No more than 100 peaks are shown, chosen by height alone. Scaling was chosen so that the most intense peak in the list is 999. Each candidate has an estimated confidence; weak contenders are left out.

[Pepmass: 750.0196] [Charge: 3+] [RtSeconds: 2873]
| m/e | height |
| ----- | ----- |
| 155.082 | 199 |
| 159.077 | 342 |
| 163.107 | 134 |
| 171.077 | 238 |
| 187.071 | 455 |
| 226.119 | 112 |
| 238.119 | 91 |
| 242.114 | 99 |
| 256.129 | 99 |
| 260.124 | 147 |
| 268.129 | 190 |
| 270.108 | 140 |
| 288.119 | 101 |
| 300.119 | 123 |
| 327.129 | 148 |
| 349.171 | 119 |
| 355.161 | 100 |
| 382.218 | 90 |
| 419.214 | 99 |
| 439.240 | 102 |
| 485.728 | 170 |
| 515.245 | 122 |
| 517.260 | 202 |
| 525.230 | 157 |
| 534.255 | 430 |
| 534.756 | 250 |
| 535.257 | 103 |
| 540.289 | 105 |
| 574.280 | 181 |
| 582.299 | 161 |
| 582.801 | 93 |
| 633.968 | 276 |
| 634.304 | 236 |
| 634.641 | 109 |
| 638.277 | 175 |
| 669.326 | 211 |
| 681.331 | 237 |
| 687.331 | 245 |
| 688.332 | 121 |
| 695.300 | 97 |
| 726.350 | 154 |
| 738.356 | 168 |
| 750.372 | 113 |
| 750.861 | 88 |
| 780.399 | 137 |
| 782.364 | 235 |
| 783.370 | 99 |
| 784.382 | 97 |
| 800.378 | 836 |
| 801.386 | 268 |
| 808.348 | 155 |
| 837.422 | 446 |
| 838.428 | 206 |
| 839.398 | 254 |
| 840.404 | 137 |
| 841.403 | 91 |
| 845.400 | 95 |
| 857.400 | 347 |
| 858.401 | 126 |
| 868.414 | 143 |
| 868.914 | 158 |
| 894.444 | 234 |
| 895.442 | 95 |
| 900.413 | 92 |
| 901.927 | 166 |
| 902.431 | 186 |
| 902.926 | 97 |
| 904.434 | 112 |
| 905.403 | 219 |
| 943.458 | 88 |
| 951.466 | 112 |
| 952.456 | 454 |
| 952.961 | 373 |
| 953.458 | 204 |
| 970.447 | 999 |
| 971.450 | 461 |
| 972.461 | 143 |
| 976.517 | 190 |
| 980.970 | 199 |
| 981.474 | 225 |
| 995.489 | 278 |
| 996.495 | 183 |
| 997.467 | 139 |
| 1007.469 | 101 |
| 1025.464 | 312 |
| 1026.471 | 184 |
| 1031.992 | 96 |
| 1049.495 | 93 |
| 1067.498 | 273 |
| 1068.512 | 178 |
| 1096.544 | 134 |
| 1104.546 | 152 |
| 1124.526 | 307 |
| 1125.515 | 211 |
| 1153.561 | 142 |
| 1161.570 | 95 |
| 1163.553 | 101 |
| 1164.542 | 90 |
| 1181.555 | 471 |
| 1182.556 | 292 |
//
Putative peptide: not identified

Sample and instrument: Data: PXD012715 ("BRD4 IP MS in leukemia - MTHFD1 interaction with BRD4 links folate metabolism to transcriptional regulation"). The biological source of the sample is Homo sapiens. The digesting enzyme was trypsin. The fragmentation method was HCD, and the measurements were made on Q Exactive.